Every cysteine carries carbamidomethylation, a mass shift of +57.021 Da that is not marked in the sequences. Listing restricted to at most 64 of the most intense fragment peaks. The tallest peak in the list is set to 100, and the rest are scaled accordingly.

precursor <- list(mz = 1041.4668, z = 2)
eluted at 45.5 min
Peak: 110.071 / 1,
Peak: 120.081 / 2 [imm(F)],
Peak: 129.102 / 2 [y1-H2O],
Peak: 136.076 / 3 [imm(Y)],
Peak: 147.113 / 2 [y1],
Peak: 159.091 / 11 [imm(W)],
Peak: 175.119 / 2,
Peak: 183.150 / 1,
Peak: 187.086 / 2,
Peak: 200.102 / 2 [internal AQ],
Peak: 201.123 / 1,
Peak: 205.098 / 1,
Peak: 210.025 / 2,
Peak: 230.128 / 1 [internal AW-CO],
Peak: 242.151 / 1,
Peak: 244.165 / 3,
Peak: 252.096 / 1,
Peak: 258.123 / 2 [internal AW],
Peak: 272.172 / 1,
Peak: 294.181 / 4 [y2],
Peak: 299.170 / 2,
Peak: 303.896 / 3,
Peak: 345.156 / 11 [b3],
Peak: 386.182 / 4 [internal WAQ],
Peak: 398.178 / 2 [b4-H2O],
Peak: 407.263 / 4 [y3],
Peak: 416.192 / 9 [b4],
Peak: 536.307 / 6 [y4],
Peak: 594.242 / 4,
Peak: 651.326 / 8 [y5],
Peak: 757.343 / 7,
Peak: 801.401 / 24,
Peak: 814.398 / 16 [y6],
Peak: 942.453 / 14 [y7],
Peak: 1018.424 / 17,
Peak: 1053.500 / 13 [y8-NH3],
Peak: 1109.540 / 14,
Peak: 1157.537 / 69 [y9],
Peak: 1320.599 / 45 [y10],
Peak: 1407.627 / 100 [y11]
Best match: SAWAQMSYSQQYDELFK (0.99)
Modifications: none | Formula: C94H132N22O30S | Monoisotopic mass: 2080.9200 Da

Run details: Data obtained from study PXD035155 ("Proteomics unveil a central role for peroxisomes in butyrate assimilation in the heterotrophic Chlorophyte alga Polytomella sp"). The sample material stems from Polytomella sp. SAG 198.80. Conditions of this sample: strain: SAG 198.80; material: cells; medium: HBP medium with butyrate (1 gC/L); time: exponential growth phase. The digestion used trypsin. Acquisition was done on Q Exactive HF.